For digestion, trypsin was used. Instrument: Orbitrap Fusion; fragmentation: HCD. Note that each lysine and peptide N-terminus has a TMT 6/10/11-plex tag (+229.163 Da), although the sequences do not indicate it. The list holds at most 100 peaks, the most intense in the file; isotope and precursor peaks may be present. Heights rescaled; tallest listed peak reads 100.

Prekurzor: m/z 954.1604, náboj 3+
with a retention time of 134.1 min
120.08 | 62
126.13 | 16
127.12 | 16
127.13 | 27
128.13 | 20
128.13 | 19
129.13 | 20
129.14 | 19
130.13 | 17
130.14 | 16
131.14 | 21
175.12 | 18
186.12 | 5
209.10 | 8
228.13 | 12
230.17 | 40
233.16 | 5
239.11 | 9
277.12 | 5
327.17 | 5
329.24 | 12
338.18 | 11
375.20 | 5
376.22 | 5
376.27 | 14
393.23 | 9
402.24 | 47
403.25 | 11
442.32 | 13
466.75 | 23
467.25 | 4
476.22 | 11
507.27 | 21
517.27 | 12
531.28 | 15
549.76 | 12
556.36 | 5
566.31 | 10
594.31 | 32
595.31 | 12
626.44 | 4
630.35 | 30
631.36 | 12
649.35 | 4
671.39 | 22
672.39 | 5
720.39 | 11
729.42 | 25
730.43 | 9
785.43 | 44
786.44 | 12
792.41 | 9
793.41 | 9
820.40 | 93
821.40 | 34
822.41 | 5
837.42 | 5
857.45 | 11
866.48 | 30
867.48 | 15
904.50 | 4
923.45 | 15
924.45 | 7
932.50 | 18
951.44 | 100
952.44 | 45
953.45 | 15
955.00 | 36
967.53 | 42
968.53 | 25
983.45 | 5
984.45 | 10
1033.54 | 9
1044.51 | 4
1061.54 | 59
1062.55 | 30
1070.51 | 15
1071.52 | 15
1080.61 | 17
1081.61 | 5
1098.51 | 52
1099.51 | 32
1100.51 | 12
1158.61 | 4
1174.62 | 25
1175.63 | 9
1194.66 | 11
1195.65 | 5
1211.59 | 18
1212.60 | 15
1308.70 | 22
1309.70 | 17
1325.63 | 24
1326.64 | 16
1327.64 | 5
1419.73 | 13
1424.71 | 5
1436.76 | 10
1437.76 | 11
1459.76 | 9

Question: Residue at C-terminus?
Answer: R = arginine.

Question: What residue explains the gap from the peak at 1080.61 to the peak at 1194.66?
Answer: For a gap of 114.05, the match is asparagine (N), with residue mass 114.04.

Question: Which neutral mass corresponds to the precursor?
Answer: M = (m/z − 1.00728) × 3 = 2859.459 Da.

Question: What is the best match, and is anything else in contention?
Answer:
* YNSPEMFLNVQNNITHVLDQVR - 99%

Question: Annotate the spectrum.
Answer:
mz,ion
120.08,immonium F
126.13,tag reporter
127.12,tag reporter
127.13,tag reporter
128.13,tag reporter
128.13,tag reporter
129.13,tag reporter
129.14,tag reporter
130.13,tag reporter
130.14,tag reporter
131.14,tag reporter
175.12,y1
228.13,int LN
230.17,tag ion
239.11,int TH
338.18,int THV
375.20,int FLN
393.23,b1
402.24,y3
403.25,y3 M+1
507.27,b2
517.27,y4
566.31,a3
594.31,b3
595.31,b3 M+1
630.35,y5
631.36,y5 M+1
729.42,y6
730.43,y6 M+1
792.41,a5
793.41,a5 M+1
820.40,b5
821.40,b5 M+1
822.41,b5 M+2
866.48,y7
867.48,y7 M+1
923.45,a6
924.45,a6 M+1
951.44,b6
952.44,b6 M+1
953.45,b6 M+2
967.53,y8
968.53,y8 M+1
1070.51,a7
1071.52,a7 M+1
1080.61,y9
1081.61,y9 M+1
1098.51,b7
1099.51,b7 M+1
1100.51,b7 M+2
1194.66,y10
1195.65,y10 M+1
1211.59,b8
1212.60,b8 M+1
1308.70,y11
1309.70,y11 M+1
1325.63,b9
1326.64,b9 M+1
1327.64,b9 M+2
1419.73,y12-NH3
1424.71,b10
1436.76,y12
1437.76,y12 M+1

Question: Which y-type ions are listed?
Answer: y1, y3, y4, y5, y6, y7, y8, y9, y10, y11 and y12.

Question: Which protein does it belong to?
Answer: COP9 signalosome complex subunit 3 (CSN3, Q8SYG2), residues 383 to 404; number of other genes with the same peptide: 1.